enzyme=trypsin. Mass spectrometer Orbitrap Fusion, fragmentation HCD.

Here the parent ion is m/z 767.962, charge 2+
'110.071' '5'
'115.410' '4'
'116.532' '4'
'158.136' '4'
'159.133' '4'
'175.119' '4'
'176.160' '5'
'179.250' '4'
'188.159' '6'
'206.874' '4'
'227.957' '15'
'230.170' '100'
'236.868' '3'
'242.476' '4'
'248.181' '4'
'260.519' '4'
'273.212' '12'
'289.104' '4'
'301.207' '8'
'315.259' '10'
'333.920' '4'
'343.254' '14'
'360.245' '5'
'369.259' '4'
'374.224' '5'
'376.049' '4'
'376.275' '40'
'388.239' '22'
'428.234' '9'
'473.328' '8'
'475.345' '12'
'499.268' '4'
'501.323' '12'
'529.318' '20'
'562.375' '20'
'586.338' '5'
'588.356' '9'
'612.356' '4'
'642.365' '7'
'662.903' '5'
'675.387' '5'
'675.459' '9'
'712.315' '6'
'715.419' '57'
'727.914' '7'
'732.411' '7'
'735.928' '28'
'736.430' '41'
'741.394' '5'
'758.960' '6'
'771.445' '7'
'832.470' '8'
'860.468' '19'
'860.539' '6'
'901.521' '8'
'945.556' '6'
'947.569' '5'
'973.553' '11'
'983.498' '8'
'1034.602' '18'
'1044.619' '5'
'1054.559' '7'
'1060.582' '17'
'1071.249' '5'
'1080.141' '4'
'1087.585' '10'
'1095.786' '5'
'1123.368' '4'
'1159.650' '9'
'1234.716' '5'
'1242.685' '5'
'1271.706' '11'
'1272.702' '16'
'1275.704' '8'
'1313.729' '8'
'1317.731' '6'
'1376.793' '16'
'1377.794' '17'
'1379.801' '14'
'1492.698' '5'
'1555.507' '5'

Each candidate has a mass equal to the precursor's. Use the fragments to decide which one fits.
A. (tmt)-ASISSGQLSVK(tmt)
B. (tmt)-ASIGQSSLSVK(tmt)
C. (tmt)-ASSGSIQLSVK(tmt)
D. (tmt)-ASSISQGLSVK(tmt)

Choose A, (tmt)-ASISSGQLSVK(tmt). Matched b and y fragment ions: 18 for A, 13 for B, 12 for C and 15 for D.

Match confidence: 0.99
Assigned peaks: {"230.170": "intact tag", "273.212": "a1", "301.207": "b1", "360.245": "a2", "376.275": "y1", "388.239": "b2", "473.328": "a3", "475.345": "y2", "501.323": "b3", "562.375": "y3", "588.356": "b4", "675.387": "b5", "675.459": "y4", "732.411": "b6", "758.960": "prec-H2O 2+", "832.470": "a7", "860.468": "b7", "860.539": "y6", "945.556": "a8", "947.569": "y7", "973.553": "b8", "1034.602": "y8", "1060.582": "b9", "1159.650": "b10", "1234.716": "y10"}